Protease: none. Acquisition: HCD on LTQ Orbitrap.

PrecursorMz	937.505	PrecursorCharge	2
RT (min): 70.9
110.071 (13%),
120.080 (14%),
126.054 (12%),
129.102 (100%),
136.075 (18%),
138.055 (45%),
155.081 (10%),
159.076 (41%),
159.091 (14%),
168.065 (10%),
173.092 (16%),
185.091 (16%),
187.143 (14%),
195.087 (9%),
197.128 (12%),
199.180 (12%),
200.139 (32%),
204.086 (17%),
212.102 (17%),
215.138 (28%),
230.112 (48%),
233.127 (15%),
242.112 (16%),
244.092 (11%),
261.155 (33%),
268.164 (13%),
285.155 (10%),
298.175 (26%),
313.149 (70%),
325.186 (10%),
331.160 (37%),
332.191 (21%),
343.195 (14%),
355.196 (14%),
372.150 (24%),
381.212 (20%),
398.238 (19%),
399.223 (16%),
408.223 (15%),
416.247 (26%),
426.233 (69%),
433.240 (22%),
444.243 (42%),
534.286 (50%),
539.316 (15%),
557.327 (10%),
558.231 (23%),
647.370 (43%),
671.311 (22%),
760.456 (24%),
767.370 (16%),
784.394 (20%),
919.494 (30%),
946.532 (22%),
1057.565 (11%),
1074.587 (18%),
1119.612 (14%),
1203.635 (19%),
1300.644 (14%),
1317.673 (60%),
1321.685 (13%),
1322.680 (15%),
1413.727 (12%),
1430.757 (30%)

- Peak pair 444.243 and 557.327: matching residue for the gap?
  The match is leucine or isoleucine (L/I): gap 113.084, residue mass 113.084.

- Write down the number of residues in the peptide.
  Residues: 17.

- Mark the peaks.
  {"261.155": "y2 +KN", "332.191": "y3 +A", "433.240": "y4 +T", "534.286": "y5 +T", "647.370": "y6 +L", "760.456": "y7 +L", "946.532": "y8 +W", "1074.587": "y9 +Q", "1203.635": "y10 +E", "1317.673": "y11 +N", "1430.757": "y12 +I", "159.076": "b2 +TG", "230.112": "b3 +A", "331.160": "b4 +T", "444.243": "b5 +L", "557.327": "b6 +I", "1057.565": "y9-NH3", "1300.644": "y11-NH3", "1413.727": "y12-NH3", "212.102": "b3-H2O", "313.149": "b4-H2O", "426.233": "b5-H2O", "539.316": "b6-H2O", "416.247": "a5", "155.081": "int. AT-H2O", "173.092": "int. AT", "187.143": "int. TL-CO", "197.128": "int. TL-H2O", "200.139": "int. AK", "215.138": "int. TL", "244.092": "int. NE", "343.195": "int. GATL", "372.150": "int. NEQ", "558.231": "int. NEQW", "159.091": "W immonium"}

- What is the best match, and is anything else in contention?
  TGATLINEQWLLTTAKN
ID confidence: almost certain

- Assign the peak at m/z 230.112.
  m/z 230.112 is identified as b3, representing the first 3 residues (TGA), charge 1+.